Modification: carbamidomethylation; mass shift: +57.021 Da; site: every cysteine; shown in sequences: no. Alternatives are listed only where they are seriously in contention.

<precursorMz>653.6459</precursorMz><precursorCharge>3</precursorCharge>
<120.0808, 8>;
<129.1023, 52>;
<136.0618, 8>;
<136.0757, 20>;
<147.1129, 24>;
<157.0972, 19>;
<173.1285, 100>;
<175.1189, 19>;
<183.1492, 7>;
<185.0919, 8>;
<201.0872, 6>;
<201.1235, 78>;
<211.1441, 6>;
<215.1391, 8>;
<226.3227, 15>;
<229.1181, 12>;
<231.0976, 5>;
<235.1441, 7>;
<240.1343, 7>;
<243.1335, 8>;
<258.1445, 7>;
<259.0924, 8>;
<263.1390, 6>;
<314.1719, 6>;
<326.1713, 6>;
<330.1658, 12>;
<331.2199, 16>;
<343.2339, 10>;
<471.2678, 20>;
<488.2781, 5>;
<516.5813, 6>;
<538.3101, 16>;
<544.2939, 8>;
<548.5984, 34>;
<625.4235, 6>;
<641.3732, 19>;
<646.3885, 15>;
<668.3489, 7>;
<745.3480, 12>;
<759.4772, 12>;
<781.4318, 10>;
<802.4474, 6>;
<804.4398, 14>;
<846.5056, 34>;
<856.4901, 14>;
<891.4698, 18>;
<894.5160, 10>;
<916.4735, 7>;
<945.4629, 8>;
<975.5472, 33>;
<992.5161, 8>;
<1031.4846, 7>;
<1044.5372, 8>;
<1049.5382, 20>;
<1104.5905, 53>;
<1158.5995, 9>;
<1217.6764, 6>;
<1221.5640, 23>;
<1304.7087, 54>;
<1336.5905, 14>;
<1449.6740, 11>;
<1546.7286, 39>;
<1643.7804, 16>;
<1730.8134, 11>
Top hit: DLSPPLN(deam)GSTVSCSPDRR
Posterior probability: 80%
Competing matches: other [20%]
Precursor neutral mass: 1957.916 Da
Annotation:
<120.0808, 8> n/a;
<129.1023, 52> n/a;
<136.0618, 8> n/a;
<136.0757, 20> n/a;
<147.1129, 24> n/a;
<157.0972, 19> n/a;
<173.1285, 100> n/a;
<175.1189, 19> y1;
<183.1492, 7> n/a;
<185.0919, 8> n/a;
<201.0872, 6> n/a;
<201.1235, 78> a2;
<211.1441, 6> n/a;
<215.1391, 8> n/a;
<226.3227, 15> n/a;
<229.1181, 12> b2;
<231.0976, 5> n/a;
<235.1441, 7> n/a;
<240.1343, 7> n/a;
<243.1335, 8> n/a;
<258.1445, 7> n/a;
<259.0924, 8> n/a;
<263.1390, 6> n/a;
<314.1719, 6> n/a;
<326.1713, 6> int. PLN(deam);
<330.1658, 12> n/a;
<331.2199, 16> y2;
<343.2339, 10> n/a;
<471.2678, 20> n/a;
<488.2781, 5> n/a;
<516.5813, 6> n/a;
<538.3101, 16> n/a;
<544.2939, 8> n/a;
<548.5984, 34> y15^3;
<625.4235, 6> n/a;
<641.3732, 19> n/a;
<646.3885, 15> n/a;
<668.3489, 7> n/a;
<745.3480, 12> n/a;
<759.4772, 12> n/a;
<781.4318, 10> n/a;
<802.4474, 6> n/a;
<804.4398, 14> n/a;
<846.5056, 34> n/a;
<856.4901, 14> n/a;
<891.4698, 18> n/a;
<894.5160, 10> n/a;
<916.4735, 7> n/a;
<945.4629, 8> n/a;
<975.5472, 33> n/a;
<992.5161, 8> n/a;
<1031.4846, 7> n/a;
<1044.5372, 8> n/a;
<1049.5382, 20> n/a;
<1104.5905, 53> n/a;
<1158.5995, 9> n/a;
<1217.6764, 6> n/a;
<1221.5640, 23> y11;
<1304.7087, 54> n/a;
<1336.5905, 14> y12;
<1449.6740, 11> y13;
<1546.7286, 39> y14;
<1643.7804, 16> y15;
<1730.8134, 11> y16

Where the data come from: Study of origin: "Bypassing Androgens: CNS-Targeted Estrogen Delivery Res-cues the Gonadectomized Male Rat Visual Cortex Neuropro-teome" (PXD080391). Species: Rattus norvegicus. Experimental condition: strain: Brown Norway; material: visual cortex. Proteolytic enzyme: trypsin. Mass spectrometer: Orbitrap Exploris 480.